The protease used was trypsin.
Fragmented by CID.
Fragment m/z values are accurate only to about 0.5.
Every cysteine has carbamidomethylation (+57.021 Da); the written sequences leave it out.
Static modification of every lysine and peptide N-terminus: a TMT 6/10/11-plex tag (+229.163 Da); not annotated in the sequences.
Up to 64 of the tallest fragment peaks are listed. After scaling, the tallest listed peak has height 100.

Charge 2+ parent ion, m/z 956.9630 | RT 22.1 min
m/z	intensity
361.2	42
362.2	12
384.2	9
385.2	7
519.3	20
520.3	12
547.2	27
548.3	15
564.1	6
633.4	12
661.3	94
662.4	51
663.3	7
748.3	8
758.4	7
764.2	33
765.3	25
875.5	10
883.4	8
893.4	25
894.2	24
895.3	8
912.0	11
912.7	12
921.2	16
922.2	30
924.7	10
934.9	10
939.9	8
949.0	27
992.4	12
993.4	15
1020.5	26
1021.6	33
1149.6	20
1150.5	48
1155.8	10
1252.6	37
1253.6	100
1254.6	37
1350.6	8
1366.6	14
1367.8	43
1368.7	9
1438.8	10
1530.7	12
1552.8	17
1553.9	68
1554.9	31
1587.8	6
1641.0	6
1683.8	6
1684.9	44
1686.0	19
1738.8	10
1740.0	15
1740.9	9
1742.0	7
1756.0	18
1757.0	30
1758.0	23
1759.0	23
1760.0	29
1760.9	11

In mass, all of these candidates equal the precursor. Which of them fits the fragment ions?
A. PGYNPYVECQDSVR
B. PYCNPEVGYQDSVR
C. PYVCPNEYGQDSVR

Choose A, PGYNPYVECQDSVR. The counts of b and y ions that match are 17 for A, 5 for B and 6 for C.

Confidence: 99%
Ion assignments:
b(4) 661.3
b(4) isotope 662.4
y(3) 361.2
y(10) 1252.6
y(6) 764.2
b(3) 547.2
b(7) 1020.5
y(7) 893.4
b(8) 1149.6
a(3) 519.3
b(11) 1552.8
y(11) 1366.6
a(4) 633.4
y(3) isotope 362.2
y(8) 992.4
b(13) 1738.8
b(2) 384.2
b(5) 758.4